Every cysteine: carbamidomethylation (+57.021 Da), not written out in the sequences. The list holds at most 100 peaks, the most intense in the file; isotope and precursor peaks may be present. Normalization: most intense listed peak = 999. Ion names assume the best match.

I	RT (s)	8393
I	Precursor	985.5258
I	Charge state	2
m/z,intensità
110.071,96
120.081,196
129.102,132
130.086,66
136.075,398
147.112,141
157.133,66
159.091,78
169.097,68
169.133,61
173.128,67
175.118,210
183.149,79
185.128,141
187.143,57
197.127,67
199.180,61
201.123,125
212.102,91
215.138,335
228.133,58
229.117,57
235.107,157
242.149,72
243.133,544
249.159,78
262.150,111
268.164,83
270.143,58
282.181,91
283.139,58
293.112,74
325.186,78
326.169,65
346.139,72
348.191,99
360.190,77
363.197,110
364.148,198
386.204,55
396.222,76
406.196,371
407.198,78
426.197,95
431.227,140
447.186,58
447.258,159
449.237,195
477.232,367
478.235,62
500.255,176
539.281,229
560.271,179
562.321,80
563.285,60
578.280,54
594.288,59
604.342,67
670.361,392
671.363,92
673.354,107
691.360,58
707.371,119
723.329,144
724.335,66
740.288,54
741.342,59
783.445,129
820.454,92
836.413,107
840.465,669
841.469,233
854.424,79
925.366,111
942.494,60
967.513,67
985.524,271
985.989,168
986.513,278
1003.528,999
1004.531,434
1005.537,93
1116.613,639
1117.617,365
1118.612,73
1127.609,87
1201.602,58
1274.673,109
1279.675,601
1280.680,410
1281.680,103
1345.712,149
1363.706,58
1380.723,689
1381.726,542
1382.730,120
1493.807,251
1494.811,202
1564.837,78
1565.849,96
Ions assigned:
  175.118 y1
  262.150 y2
  363.197 y3
  500.255 y4
  670.361 y6
  783.445 y7
  840.465 y8
  1003.528 y9
  1116.613 y10
  1279.675 y11
  1380.723 y12
  1493.807 y13
  1564.837 y14
  243.133 b2
  406.196 b3
  477.232 b4
  691.360 b6
  854.424 b7
  967.513 b8
  1363.706 y12-NH3
  673.354 b6-H2O
  836.413 b7-H2O
  215.138 a2
  449.237 a4
  985.524 p²⁺
  157.133 internal AL-CO
  185.128 internal AL
  228.133 internal GIG
  235.107 internal YA
  293.112 internal EY
  346.139 internal EYA-H2O
  348.191 internal YAL
  364.148 internal EYA
  447.258 internal IYGI
  110.071 H immonium
  136.075 Y immonium
  407.198 b3 iso1
  478.235 b4 iso1
  671.363 y6 iso1
  841.469 y8 iso1
  1004.531 y9 iso1
  1005.537 y9 iso2
  1117.617 y10 iso1
  1118.612 y10 iso2
  1280.680 y11 iso1
  1281.680 y11 iso2
  1381.726 y12 iso1
  1382.730 y12 iso2
  1494.811 y13 iso1
  1565.849 y14 iso1
Best candidate: IEYALTYIYGIGLHTSR (near certain, 99%)
Modifications: none | Chemical formula: C92H140N22O26 | Matched intensity: 72% | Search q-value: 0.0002 | Neutral mass: 1969.037 Da

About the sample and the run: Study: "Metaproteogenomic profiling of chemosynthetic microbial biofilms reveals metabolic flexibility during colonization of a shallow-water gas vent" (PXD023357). Recorded for this sample: organism: microbial mat metagenome (Epsilon- and Gammaproteobacteria); material: filamentous microbial biofilm; setting: shallow-water marine gas vent, about 3 m depth; extract: total protein, Laemmli buffer and urea, in-gel trypsin digest; method: label-free nanoLC-MS/MS, C18, Q Exactive HF, data-dependent acquisition. Enzyme: trypsin.